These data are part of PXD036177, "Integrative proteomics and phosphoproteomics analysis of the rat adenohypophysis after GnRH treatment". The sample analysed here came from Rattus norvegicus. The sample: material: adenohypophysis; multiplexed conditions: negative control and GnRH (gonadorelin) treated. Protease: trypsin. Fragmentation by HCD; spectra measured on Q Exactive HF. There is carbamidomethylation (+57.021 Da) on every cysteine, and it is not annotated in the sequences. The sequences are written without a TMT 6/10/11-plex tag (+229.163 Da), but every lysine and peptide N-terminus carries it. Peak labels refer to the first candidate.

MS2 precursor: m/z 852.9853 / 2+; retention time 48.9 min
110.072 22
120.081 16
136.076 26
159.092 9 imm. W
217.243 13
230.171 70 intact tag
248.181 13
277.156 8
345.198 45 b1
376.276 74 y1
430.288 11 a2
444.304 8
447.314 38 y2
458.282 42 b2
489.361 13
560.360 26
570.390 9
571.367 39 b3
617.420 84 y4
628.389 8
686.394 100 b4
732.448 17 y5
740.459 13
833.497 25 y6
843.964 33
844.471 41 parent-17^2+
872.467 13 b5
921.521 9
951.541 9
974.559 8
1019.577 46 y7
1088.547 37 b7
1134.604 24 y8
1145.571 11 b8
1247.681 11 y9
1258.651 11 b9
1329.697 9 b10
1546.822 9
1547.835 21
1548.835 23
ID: DLIDWTDGIAK (firm)
Modifications: only the fixed ones | Formula: C72[13C]8H127N15[15N]2O23 | Precursor error: +3.6 ppm | Share of listed intensity explained: 72% | From protein: RAB guanine nucleotide exchange factor 1 (Rabgef1, A0A8I6ABA8) | Location: 461-471